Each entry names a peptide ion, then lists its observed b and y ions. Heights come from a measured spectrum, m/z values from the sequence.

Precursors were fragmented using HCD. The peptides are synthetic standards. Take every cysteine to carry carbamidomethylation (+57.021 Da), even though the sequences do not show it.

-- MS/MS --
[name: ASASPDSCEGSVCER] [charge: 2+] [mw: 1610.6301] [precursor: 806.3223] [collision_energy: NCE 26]
159.076 = 7 b2
175.119 = 2 y1
230.114 = 6 b3
304.162 = 2 y2
317.146 = 17 b4
464.192 = 11 y3
529.225 = 1 b6
563.261 = 5 y4
616.257 = 1 b7
648.253 = 100 y11++
650.293 = 4 y5
691.769 = 40 y12++
707.314 = 14 y6
727.288 = 5 y13++
770.804 = 3 y14++
776.288 = 2 b8
836.357 = 8 y7
905.331 = 2 b9
996.387 = 10 y8
1083.419 = 12 y9
1198.446 = 7 y10
1295.499 = 58 y11
1382.531 = 6 y12
1453.568 = 2 y13

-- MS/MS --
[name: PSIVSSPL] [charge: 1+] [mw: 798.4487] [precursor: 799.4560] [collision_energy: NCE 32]
132.102 = 3 y1
185.092 = 31 b2
229.155 = 100 y2
298.176 = 52 b3
316.187 = 27 y3
397.245 = 38 b4
484.277 = 34 b5
571.309 = 42 b6
668.361 = 8 b7

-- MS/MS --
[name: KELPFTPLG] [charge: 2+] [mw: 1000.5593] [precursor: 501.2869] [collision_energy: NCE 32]
189.123 = 11 y2
258.145 = 7 b2
286.176 = 100 y3
358.703 = 5 b6++
371.229 = 36 b3
387.224 = 13 y4
407.229 = 2 b7++
468.282 = 10 b4
615.350 = 22 b5
631.345 = 6 y6
716.398 = 95 b6

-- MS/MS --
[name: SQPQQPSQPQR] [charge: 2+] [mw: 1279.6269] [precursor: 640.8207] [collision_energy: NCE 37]
175.119 = 18 y1
216.098 = 18 b2
400.230 = 16 y3
533.275 = 14 y9++
712.374 = 100 y6
840.432 = 44 y7
968.491 = 8 y8
1065.544 = 67 y9

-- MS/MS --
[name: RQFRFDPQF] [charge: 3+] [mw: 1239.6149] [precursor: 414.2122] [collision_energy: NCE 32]
166.086 = 15 y1
294.672 = 6 b4++
368.206 = 3 b5++
425.720 = 100 b6++
432.235 = 1 b3
474.246 = 8 b7++
538.275 = 4 b8++

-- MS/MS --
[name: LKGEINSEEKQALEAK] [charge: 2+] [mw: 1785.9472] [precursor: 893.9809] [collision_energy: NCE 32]
147.113 = 25 y1
218.150 = 81 y2
242.186 = 41 b2
299.208 = 8 b3
347.193 = 55 y3
428.250 = 48 b4
460.277 = 40 y4
531.314 = 40 y5
541.334 = 36 b5
623.817 = 9 y11++
628.828 = 8 b11++
655.377 = 13 b6
659.372 = 32 y6
664.346 = 18 b12++
680.359 = 22 y12++
720.888 = 11 b13++
742.409 = 14 b7
744.881 = 9 y13++
773.391 = 96 y14++
785.410 = 17 b14++
787.467 = 37 y7
820.928 = 37 b15++
837.439 = 89 y15++
871.452 = 17 b8
916.510 = 31 y8
1000.495 = 13 b9
1045.552 = 20 y9
1128.589 = 16 b10
1132.584 = 48 y10
1246.627 = 100 y11
1256.648 = 11 b11
1327.685 = 20 b12
1359.711 = 43 y12
1440.769 = 21 b13
1488.754 = 11 y13
1545.776 = 58 y14
1569.812 = 20 b14